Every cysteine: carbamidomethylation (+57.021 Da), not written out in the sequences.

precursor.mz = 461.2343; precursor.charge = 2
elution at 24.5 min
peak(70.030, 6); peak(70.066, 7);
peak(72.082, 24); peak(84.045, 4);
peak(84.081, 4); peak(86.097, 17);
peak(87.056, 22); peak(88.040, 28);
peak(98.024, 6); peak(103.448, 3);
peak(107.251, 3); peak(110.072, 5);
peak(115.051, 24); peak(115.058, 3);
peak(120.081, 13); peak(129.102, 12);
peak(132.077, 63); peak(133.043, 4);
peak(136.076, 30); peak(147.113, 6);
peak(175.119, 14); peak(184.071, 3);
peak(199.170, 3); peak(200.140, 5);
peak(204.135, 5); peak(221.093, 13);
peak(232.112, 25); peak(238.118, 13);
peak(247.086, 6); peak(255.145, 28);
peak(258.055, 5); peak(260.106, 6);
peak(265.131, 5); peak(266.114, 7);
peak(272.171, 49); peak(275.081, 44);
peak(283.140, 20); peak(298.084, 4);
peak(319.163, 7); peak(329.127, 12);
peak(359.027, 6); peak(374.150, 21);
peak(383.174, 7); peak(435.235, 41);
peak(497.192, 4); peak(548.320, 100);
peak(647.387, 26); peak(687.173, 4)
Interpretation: NCVLYPR
Confidence: 99%
PTMs: only the fixed ones | Monoisotopic mass: 920.4538 Da | Error: +0.2 ppm | Explained intensity: 61% | Backbone bonds with an ion: 5 of 6 | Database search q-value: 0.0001 | Observed mass: 920.454 Da | Residues the ladder does not order: N1-C2
Fragment assignments: imm(P) 70.066, imm(V) 72.082, imm(L/I) 86.097, a1 87.056, imm(C(cam)) 133.043, imm(Y) 136.076, y1 175.119, internal CV-CO 232.112, a2 247.086, y2-NH3 255.145, b2-NH3 258.055, internal CV 260.106, y2 272.171, b2 275.081, b3 374.150, y3 435.235, y4 548.320, y5 647.387

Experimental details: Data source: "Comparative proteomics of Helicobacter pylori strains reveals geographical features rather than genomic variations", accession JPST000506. The sample: organism: Helicobacter pylori. The proteins had been digested by trypsin.